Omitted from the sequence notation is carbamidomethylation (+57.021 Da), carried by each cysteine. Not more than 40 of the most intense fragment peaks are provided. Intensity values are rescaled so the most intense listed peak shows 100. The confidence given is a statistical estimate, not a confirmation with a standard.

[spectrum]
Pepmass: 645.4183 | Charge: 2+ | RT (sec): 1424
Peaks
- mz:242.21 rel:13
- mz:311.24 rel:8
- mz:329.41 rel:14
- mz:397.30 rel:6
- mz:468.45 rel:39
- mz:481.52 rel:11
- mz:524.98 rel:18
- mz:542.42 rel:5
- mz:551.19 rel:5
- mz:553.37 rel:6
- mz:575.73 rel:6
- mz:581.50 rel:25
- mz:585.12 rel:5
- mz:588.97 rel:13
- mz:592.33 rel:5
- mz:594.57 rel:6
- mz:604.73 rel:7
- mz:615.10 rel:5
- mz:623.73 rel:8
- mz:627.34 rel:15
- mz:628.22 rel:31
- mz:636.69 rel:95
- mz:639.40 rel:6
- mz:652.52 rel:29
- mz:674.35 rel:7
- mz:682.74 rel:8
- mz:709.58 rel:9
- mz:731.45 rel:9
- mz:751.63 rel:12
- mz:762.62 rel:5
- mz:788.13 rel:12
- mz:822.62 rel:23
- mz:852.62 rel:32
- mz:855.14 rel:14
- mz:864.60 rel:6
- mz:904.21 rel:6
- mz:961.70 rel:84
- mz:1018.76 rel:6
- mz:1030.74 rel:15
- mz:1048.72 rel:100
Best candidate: LKSPLVAIPVPR (very likely, 95%)
PTMs: none
Elemental formula: C61H108N16O14
Precursor mass error: -0.8 ppm
Matched intensity: 71%
Backbone bonds with an ion: 9 of 11
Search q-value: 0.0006
Residues the ladder does not order: P9-V10, P11-R12
Fragment matches:
1048.72: y10
636.69: p-H2O^2
961.70: y9
468.45: y4
652.52: y6
581.50: y5
822.62: b8
524.98: y10^2
1030.74: y10-H2O
329.41: b3
242.21: b2
588.97: y11^2
751.63: y7
481.52: y9^2
709.58: b7
311.24: b3-H2O
1018.76: b10
864.60: y8

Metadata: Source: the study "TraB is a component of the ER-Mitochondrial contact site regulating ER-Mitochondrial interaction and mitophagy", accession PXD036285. The origin of the sample is Arabidopsis thaliana. The sample: material: cell suspension culture; strain: PSB-D. Enzyme: trypsin. The experiment used LTQ Orbitrap Velos as its mass spectrometer. Expect fragment mass errors of up to 0.5 m/z.